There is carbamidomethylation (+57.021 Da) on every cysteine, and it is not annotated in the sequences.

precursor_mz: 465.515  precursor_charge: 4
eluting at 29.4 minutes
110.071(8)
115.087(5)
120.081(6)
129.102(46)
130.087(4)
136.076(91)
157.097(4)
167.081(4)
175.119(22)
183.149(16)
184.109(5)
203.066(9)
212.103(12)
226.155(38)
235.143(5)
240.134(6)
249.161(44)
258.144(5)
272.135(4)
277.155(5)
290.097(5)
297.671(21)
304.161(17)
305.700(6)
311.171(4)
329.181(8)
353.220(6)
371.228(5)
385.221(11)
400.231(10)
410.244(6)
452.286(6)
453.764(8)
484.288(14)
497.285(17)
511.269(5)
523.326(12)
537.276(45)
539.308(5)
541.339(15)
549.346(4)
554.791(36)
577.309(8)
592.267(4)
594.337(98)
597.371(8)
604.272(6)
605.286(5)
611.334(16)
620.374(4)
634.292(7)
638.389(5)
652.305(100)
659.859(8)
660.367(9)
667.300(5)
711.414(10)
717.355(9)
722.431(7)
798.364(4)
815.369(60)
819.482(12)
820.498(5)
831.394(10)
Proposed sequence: EKIVAPISDSPKPPPQR, 99%
Theoretical neutral mass: 1858.0312 Da
Intensity explained: 35%
Bonds covered: 13 of 16
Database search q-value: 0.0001
Protein: 6-phosphogluconolactonase (PGLS, O95336)
Matched peaks: 175.119 [y1], 240.134 [b2-H2O], 258.144 [b2], 290.097 [internal-SDS], 297.671 [y5++], 353.220 [b3-H2O], 371.228 [b3], 400.231 [y3], 410.244 [y7++], 452.286 [b4-H2O], 453.764 [y8++], 497.285 [y4], 511.269 [y9++], 523.326 [b5-H2O], 541.339 [b5], 554.791 [y10++], 577.309 [y5-NH3], 594.337 [y5], 611.334 [y11++], 620.374 [b6-H2O], 638.389 [b6], 659.859 [y12++], 722.431 [y6], 819.482 [y7], 820.498 [b8-H2O]

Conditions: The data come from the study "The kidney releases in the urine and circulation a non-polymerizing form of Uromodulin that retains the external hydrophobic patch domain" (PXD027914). The sample was obtained from Homo sapiens. Recorded for this sample: material: urine; method: Orbitrap Exploris 480, FAIMS 3 compensation voltages, 180 min gradient. Protease for the digest: trypsin. The experiment used HCD for fragmentation.